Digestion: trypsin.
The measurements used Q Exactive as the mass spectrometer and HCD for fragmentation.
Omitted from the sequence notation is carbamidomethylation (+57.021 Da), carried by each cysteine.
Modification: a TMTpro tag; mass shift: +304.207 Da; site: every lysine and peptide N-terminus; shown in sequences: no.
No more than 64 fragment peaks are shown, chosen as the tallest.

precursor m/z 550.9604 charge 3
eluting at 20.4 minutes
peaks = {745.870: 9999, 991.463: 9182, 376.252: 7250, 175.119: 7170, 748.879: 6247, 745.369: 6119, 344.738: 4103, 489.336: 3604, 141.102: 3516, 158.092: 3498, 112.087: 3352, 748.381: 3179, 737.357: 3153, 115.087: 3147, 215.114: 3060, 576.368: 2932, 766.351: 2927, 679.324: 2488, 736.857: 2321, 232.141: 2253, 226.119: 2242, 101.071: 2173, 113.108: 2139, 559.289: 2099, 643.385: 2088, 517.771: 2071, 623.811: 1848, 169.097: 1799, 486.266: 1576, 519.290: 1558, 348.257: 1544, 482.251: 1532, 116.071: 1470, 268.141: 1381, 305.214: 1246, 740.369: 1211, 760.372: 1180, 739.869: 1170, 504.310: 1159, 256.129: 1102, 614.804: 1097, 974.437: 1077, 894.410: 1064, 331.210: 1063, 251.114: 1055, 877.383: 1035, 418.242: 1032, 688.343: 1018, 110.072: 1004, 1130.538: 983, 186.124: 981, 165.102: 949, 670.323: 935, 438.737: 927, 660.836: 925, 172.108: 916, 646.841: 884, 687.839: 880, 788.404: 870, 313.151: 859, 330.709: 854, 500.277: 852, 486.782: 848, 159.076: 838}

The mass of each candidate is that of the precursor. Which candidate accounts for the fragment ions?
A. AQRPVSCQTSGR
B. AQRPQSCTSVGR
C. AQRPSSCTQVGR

B = AQRPQSCTSVGR.

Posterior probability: 99%
Labelled peaks: y1 at 175.119, y2 at 232.141, y3 at 331.210, y4 at 418.242, y5 at 519.290, y6 at 679.324, y7 at 766.351, y8 at 894.410, y9 at 991.463, b1 at 376.252, b2 at 504.310, b3²⁺ at 330.709, b6²⁺ at 486.782, b9²⁺ at 660.836, y1-NH3 at 158.092, y2-NH3 at 215.114, y8-NH3 at 877.383, y9-NH3 at 974.437, y10-NH3 at 1130.538, b3-NH3 at 643.385, a1 at 348.257, int PQS at 313.151, imm(Q) at 101.071, imm(R-NH3) at 112.087, tag ion at 305.214